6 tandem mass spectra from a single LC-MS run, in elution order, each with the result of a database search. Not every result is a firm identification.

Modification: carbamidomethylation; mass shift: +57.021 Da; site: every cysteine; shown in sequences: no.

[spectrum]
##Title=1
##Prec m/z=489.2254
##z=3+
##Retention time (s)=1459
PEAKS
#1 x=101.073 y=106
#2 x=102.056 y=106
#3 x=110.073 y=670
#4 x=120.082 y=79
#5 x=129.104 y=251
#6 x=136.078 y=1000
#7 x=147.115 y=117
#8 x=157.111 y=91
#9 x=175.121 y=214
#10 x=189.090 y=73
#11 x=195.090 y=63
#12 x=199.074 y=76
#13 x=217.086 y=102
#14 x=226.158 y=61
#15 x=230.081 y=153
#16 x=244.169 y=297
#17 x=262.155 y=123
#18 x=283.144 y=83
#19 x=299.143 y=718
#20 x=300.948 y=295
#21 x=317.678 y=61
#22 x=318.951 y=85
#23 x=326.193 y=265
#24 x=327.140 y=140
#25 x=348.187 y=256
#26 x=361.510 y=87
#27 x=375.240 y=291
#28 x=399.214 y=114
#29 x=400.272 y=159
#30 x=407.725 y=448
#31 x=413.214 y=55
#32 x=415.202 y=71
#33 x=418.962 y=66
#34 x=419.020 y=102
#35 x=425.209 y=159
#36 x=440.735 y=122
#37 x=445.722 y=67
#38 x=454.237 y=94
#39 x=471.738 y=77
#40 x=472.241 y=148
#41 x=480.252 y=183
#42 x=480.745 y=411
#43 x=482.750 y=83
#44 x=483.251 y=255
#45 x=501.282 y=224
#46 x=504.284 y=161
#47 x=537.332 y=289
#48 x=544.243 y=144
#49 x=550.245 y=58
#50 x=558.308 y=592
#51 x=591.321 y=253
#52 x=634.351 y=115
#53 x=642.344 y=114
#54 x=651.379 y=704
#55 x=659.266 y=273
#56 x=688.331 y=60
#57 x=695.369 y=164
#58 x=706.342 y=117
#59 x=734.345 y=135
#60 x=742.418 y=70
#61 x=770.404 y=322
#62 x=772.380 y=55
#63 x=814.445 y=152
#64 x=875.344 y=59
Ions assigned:
375.240 y3
659.266 b5
591.321 y5
175.121 y1
504.284 y4
544.243 b4
262.155 y2
706.342 y6
102.056 Imm-E
157.111 y1-H2O
415.202 b3
688.331 y6-H2O
875.344 b7
Likeliest peptide: REEEDTDSEISR
P(correct): 90%
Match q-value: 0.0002 | From protein: Peptidoglycan-binding protein LysM (BTBSAS_110091, A0A1D2LUV8)
Looks chimeric with: RPYAPGQHGPTQR (3+), giving y4 501.282, y5 558.308, b6 642.344, y6 695.369, b7 770.404

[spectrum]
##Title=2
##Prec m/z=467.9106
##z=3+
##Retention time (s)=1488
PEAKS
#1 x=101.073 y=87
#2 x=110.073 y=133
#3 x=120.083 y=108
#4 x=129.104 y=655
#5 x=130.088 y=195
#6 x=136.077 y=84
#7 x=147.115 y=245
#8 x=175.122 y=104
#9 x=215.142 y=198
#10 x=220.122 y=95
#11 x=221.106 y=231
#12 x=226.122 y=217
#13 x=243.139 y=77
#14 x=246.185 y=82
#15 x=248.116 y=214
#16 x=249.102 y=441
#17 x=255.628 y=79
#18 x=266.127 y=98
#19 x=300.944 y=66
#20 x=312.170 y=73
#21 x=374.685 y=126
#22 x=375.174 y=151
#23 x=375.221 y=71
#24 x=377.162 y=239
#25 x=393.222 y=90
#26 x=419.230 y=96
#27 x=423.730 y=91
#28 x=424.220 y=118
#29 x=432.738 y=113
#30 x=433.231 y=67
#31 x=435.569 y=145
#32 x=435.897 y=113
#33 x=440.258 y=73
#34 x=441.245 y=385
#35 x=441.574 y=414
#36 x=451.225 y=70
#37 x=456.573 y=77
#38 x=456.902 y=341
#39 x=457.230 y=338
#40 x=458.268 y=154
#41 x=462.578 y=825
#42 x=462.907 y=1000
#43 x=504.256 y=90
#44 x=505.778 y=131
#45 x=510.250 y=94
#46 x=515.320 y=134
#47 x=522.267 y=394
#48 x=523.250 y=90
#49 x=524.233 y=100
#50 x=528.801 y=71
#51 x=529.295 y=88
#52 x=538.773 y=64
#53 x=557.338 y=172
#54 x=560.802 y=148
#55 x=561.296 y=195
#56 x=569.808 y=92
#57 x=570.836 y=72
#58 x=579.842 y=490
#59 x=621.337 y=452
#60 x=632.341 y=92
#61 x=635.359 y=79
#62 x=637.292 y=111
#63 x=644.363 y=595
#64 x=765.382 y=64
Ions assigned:
110.073 Imm-H
175.122 y1
510.250 b4
632.341 y5
504.256 y8²⁺
101.073 Imm-Q
255.628 b4²⁺
312.170 b5²⁺
Likeliest peptide: TRHDLM[Oxidation]SQEIR
P(correct): 90%
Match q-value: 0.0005 | From protein: NAD kinase (ppnKA, A0A1D2LYB7)

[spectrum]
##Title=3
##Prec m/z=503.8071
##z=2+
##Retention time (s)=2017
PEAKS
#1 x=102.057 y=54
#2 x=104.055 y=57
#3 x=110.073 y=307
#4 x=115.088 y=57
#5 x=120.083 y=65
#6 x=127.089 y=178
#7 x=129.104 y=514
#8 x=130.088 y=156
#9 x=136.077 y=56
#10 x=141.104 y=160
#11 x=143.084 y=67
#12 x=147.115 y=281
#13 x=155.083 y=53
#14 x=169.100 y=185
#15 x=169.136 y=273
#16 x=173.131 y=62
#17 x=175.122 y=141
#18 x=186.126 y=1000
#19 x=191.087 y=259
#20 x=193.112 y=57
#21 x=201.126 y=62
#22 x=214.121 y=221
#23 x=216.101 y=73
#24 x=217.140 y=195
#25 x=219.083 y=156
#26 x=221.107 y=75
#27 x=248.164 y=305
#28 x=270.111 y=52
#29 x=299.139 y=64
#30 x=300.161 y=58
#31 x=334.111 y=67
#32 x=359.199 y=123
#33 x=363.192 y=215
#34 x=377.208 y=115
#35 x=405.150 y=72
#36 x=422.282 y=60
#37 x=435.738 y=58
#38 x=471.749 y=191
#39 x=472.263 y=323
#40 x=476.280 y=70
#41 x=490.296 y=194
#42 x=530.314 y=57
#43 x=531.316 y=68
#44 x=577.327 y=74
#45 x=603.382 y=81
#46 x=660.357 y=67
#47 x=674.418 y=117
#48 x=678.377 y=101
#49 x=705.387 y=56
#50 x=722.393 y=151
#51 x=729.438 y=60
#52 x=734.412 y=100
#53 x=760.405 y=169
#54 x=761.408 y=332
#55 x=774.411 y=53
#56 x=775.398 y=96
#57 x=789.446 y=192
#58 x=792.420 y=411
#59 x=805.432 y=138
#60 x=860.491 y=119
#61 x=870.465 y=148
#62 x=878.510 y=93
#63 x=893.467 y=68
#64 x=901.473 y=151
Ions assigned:
147.115 y1
130.088 y1-NH3
860.491 b7
878.510 y7
120.083 Imm-F
422.282 y3
Likeliest peptide: KDIIDFKK
P(correct): 50%

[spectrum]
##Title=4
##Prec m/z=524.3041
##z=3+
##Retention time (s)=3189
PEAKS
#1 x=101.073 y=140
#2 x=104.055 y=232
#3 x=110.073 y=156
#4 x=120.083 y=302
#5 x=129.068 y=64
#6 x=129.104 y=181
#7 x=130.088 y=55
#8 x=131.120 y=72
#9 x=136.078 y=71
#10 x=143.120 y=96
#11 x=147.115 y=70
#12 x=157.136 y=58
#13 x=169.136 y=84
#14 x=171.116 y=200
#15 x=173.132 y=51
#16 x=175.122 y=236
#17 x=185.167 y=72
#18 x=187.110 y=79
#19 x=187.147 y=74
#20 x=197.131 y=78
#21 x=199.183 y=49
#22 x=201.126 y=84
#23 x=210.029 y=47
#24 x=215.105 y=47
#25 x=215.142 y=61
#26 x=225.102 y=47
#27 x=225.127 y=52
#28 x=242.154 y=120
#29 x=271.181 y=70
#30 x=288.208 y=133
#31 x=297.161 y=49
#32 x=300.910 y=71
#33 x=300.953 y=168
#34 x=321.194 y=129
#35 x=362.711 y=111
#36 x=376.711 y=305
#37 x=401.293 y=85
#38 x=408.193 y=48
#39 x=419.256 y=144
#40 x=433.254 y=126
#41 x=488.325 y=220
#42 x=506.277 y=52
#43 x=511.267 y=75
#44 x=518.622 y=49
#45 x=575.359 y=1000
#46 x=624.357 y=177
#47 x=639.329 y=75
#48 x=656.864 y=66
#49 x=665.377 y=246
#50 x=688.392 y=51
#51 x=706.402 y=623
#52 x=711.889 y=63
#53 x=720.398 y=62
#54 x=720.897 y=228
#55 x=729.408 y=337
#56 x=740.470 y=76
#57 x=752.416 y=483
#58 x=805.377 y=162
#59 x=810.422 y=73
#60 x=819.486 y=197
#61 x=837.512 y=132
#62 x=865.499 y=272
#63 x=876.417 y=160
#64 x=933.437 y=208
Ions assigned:
575.359 y5
706.402 y6
752.416 b6
729.408 y12²⁺
376.711 b6²⁺
865.499 b7
665.377 y11²⁺
175.122 y1
104.055 Imm-M
720.897 y12-NH3²⁺
488.325 y4
819.486 y7
624.357 b5
101.073 Imm-Q
288.208 y2
837.512 a7
433.254 b7²⁺
242.154 b2
401.293 y3
201.126 internal-SL
511.267 internal-QRPE
271.181 y2-NH3
656.864 y11-NH3²⁺
720.398 y12-H2O²⁺
225.127 b2-NH3
688.392 y6-H2O
173.132 internal-SL-CO
Likeliest peptide: IQRPEQLMSSLLR
P(correct): 99%
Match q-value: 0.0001 | From protein: 3D-(3,5/4)-trihydroxycyclohexane-1,2-dione acylhydrolase (Decyclizing) (iolD, A0A1D2LCV4)

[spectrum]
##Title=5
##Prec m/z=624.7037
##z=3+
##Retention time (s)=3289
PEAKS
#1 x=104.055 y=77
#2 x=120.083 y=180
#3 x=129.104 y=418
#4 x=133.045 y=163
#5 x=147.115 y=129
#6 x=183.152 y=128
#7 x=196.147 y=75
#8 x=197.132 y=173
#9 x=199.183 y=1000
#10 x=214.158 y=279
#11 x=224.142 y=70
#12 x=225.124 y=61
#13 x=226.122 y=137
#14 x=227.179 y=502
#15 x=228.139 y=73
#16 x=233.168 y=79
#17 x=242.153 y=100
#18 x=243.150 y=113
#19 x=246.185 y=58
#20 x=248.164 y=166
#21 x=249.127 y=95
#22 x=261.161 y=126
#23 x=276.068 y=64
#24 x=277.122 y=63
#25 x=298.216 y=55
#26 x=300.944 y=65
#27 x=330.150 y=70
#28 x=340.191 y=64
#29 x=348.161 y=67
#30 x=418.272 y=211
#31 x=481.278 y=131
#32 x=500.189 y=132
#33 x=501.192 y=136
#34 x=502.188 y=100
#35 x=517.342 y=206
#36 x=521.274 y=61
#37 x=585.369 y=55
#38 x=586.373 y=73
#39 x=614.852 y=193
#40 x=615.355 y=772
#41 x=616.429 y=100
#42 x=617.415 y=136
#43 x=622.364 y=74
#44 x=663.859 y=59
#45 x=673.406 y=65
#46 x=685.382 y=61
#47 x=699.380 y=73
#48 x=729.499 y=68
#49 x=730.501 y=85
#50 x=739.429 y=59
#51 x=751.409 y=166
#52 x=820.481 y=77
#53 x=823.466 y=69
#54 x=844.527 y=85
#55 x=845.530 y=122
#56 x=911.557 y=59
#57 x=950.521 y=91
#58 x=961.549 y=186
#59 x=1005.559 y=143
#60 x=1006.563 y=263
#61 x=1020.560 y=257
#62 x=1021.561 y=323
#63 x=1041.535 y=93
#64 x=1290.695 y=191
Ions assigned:
199.183 a2
227.179 b2
129.104 y1-H2O
1290.695 y11
961.549 y8
120.083 Imm-F
751.409 y6
481.278 y8²⁺
147.115 y1
261.161 y2
243.150 y2-H2O
104.055 Imm-M
622.364 y5
330.150 internal-PTM
823.466 y14²⁺
340.191 internal-PIE
911.557 b8
Likeliest peptide: LIINKPTMPIEFTLNK
P(correct): 90%
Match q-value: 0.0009 | From protein: DUF4318 domain-containing protein (CNY62_05375, A0A1D2LP85)
Looks chimeric with: QLCDLVVGLTK (2+), giving b2 242.153, y2 248.164, y4 418.272, y5 517.342, y7 729.499, y8 844.527

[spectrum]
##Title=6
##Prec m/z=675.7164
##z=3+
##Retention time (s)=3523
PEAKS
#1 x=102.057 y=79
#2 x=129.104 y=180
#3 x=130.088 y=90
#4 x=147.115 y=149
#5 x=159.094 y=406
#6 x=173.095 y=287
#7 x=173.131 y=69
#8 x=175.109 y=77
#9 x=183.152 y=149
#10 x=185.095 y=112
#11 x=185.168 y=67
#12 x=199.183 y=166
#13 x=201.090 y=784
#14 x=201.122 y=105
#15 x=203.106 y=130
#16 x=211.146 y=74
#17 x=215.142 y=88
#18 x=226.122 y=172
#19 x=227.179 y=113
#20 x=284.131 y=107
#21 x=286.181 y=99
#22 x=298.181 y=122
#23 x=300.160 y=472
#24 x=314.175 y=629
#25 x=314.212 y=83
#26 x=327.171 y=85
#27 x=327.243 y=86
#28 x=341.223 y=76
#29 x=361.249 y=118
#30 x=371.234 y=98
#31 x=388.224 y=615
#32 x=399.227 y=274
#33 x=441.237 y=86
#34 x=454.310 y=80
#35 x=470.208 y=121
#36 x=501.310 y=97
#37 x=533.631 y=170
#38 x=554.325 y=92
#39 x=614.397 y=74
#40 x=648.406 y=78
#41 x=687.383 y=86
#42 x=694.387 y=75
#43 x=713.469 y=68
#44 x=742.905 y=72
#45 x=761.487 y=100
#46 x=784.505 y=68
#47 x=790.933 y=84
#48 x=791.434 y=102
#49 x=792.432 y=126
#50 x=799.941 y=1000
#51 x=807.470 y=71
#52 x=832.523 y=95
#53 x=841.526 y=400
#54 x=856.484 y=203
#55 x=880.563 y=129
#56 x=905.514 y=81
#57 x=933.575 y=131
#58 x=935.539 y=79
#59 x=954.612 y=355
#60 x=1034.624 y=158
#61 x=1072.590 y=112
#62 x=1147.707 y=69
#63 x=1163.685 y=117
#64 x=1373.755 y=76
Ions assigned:
799.941 y14²⁺
201.090 b2
314.175 b3
173.095 a2
856.484 y15²⁺
129.104 y1-H2O
147.115 y1
361.249 y3
1072.590 y9
791.434 y14-NH3²⁺
286.181 a3
130.088 y1-NH3
687.383 y12²⁺
327.171 internal-PQT
790.933 y14-H2O²⁺
935.539 y8
102.057 Imm-E
1373.755 y12
694.387 y6
742.905 y13-NH3²⁺
807.470 y7
Likeliest peptide: AEILPQTSLHQLFADTLK
P(correct): 99%
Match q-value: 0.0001 | From protein: Transcription-repair-coupling factor (mfd, A0A2X0SDE7)

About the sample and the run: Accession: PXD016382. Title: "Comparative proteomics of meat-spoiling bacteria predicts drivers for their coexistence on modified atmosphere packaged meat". Conditions of this sample: material: bacterial cells; medium: meat simulation medium; time: exponential growth phase. Enzyme: trypsin. Fragmentation was carried out by HCD, with Q Exactive HF-X as the instrument.